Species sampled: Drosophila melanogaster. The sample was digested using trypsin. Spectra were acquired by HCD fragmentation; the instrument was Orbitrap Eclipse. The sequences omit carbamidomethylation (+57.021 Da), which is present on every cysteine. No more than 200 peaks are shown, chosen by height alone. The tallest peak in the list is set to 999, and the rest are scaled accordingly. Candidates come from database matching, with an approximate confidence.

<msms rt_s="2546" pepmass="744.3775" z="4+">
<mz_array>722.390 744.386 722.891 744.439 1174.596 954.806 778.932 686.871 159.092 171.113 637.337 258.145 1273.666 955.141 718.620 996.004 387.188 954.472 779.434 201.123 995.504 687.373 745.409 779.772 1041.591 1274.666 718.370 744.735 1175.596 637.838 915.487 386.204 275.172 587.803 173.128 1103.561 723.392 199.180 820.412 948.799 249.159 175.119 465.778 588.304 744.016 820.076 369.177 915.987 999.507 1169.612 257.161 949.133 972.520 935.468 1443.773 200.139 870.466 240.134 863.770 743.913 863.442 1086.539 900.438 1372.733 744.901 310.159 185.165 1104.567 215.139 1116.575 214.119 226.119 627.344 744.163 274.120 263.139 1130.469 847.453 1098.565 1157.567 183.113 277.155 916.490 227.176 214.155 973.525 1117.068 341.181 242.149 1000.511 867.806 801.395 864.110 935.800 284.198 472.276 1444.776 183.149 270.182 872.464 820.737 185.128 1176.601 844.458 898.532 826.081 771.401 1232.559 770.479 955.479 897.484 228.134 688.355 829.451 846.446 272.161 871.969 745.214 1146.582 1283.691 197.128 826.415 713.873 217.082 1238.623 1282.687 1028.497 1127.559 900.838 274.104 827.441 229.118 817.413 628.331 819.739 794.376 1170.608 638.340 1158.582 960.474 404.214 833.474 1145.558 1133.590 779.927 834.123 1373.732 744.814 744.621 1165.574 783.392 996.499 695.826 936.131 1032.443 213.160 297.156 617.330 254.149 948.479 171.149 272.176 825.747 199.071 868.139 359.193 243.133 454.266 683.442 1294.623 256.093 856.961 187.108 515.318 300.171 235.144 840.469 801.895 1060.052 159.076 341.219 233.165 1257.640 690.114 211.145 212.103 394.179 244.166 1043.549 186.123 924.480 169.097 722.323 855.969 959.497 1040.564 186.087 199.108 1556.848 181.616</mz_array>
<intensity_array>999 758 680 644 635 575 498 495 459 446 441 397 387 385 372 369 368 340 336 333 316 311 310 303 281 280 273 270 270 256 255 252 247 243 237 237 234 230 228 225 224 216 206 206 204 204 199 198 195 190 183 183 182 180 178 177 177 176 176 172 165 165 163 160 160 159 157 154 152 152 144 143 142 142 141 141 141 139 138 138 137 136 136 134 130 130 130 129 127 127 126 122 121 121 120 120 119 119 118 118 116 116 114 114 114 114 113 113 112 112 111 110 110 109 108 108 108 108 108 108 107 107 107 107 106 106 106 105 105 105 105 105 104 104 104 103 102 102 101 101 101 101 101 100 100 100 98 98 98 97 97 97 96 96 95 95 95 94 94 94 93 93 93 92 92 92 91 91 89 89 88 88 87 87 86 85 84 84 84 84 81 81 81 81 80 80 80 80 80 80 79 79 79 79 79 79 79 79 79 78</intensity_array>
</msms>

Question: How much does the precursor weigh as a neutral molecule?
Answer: Subtract 1.00728 from the m/z and multiply the result by 4: 2973.481 Da.

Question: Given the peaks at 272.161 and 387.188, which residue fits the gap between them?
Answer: Observed difference: 115.027. Matching residue: aspartate (D). Residue mass: 115.027.

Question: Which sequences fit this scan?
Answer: IGTDIQDNKCSWLAVVAMQRANVEQK (99%)

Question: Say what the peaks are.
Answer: {"722.390": "y13++", "722.891": "y13++ M+1", "1174.596": "y10", "954.806": "y25+++ M+1", "778.932": "y14++", "686.871": "y12++", "159.092": "immonium W", "171.113": "b2", "637.337": "y11++", "258.145": "y2-NH3", "1273.666": "y11", "955.141": "y25+++ M+2", "996.004": "y17++ M+1", "387.188": "b4", "954.472": "y25+++", "779.434": "y14++ M+1", "201.123": "int(DI-CO)", "995.504": "y17++", "687.373": "y12++ M+1", "1274.666": "y11 M+1", "1175.596": "y10 M+1", "637.838": "y11++ M+1", "915.487": "y16++", "386.204": "y3-H2O", "275.172": "y2", "587.803": "y10++", "1103.561": "y9", "723.392": "y13++ M+2", "588.304": "y10++ M+1", "369.177": "b4-H2O", "915.987": "y16++ M+1", "257.161": "y2-H2O", "972.520": "y8", "935.468": "y24+++", "1443.773": "y13", "863.770": "y22+++ M+1", "863.442": "y22+++", "1086.539": "y9-NH3", "1372.733": "y12", "1104.567": "y9 M+1", "1116.575": "y19++", "214.119": "int(NV)", "274.120": "int(SW)", "1157.567": "y10-NH3", "916.490": "y16++ M+2", "214.155": "int(IQ-CO)", "973.525": "y8 M+1", "1117.068": "y19++ M+1", "242.149": "int(IQ)", "864.110": "y22+++ M+2", "935.800": "y24+++ M+1", "284.198": "int(LAV)", "1444.776": "y13 M+1", "270.182": "int(AVV)", "872.464": "y15++ M+1", "185.128": "int(LA)", "1176.601": "y10 M+2", "844.458": "y7", "826.081": "y21+++ M+1", "1232.559": "b11", "955.479": "y25+++ M+3", "688.355": "y6", "272.161": "b3", "871.969": "y15++", "826.415": "y21+++ M+2", "713.873": "y13-NH3++", "217.082": "int(TD)", "274.104": "int(GTD)", "827.441": "y7-NH3", "229.118": "int(DI)", "628.331": "b6", "638.340": "y11++ M+2", "404.214": "y3", "1373.732": "y12 M+1", "1165.574": "y20-NH3++", "996.499": "y17++ M+2", "936.131": "y24+++ M+2", "617.330": "y5", "254.149": "b3-H2O", "272.176": "int(WL-CO)", "825.747": "y21+++", "199.071": "int(TD-H2O)", "359.193": "a4", "256.093": "int(GTD-H2O)", "300.171": "int(WL)", "159.076": "int(GT)", "341.219": "int(AVVA)", "244.166": "a3", "186.123": "int(NV-CO)", "186.087": "int(AN)", "1556.848": "y14"}